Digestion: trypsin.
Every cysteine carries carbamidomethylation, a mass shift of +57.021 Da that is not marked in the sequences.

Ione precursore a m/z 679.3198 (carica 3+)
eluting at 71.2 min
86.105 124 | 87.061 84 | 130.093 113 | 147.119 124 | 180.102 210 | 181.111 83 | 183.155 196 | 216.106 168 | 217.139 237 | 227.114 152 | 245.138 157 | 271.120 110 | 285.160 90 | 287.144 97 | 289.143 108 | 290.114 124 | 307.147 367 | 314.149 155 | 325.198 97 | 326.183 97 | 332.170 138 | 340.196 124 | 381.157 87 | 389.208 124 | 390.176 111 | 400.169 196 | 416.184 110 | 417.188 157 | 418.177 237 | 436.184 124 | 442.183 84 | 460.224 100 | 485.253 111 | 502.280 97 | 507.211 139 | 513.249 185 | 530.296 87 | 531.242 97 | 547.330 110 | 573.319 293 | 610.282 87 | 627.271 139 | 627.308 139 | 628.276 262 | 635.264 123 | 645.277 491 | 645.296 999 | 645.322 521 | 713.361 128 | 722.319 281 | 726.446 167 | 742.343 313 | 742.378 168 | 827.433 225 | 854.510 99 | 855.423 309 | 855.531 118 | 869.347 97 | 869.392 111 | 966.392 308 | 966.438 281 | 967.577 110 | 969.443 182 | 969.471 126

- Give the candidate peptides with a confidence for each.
  MRELDPLNTPFSQAECK
Estimated probability: 0.99

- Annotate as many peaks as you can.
  147.12 = y1+; 271.12 = b2-NH3+; 290.11 = y2-NH3+; 307.15 = y2+; 314.15 = b5-H2O++; 389.21 = a3+; 400.17 = b3-NH3+; 417.19 = b3+; 418.18 = y3-H2O+; 436.18 = y3+; 460.22 = int(NTPF); 485.25 = b8++; 502.28 = a4+; 507.21 = y4+; 513.25 = b4-NH3+; 530.30 = b4+; 627.31 = b5-H2O+; 628.28 = b5-NH3+; 635.26 = y5+; 645.30 = b5+; 722.32 = y6+; 742.34 = b6+; 827.43 = a7+; 855.42 = b7+; 869.39 = y7+; 966.44 = y8+; 969.47 = b8+